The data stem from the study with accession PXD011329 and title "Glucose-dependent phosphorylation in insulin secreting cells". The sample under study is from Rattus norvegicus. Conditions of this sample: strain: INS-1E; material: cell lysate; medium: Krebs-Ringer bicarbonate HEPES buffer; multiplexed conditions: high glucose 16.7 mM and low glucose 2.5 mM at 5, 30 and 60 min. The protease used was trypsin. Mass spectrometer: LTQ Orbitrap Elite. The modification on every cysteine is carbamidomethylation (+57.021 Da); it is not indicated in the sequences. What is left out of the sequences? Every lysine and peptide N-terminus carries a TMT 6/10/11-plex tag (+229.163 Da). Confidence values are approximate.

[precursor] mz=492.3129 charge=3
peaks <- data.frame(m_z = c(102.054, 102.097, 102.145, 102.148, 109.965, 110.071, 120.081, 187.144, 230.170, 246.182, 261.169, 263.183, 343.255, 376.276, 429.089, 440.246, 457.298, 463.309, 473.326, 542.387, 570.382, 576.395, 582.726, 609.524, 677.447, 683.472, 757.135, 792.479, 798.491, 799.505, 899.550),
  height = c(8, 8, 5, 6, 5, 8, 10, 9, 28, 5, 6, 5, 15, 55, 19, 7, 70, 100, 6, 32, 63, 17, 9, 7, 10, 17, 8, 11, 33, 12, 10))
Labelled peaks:
- 376.276: y_1
- 463.309: y_2
- 576.395: y_3
- 677.447: y_4
- 792.479: y_5
- 343.255: b_1
- 457.298: b_2
- 570.382: b_3
- 683.472: b_4
- 798.491: b_5
- 899.550: b_6
- 542.387: a_3
- 230.170: cleaved tag
Leading candidate: LNILDTLSK [high]
Modifications: only the fixed ones
Formula: C61[13C]8H121N13[15N]2O19
Calculated mass: 1473.9172 Da
Error: -0.2 ppm
Share of listed intensity explained: 76%
Backbone bonds with an ion: 8 of 8
Species: Rattus norvegicus
Neutral mass: 1473.917 Da